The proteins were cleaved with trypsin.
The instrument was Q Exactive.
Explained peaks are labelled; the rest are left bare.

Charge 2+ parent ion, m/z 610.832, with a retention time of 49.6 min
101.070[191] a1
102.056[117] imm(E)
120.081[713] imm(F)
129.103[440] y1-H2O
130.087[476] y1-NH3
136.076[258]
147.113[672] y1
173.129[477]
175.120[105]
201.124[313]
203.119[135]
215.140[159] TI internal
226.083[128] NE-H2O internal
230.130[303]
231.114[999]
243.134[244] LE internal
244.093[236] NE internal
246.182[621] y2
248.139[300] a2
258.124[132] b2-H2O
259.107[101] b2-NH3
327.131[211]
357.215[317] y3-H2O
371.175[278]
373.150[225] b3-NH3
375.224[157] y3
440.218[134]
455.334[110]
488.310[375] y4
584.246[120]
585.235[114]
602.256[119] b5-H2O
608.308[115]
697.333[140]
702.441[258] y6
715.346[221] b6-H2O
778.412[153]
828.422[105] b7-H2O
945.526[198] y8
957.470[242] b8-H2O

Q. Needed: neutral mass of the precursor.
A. It comes to 1219.649 Da, via (m/z − 1.00728) × 2.

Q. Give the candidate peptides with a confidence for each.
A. QFNETILEVK
Confidence in the match: secure, 99%

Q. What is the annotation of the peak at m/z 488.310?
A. m/z 488.310 represents y4, namely the last 4 residues (LEVK), charge 1+.

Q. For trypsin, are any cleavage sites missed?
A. Count: 0.

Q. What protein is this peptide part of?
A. ABC transporter domain-containing protein (HMPREF9195_00035, A0AA87NUV6, Treponema medium), residues 272 to 281.

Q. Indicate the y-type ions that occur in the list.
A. y1, y2, y3, y4, y6 and y8.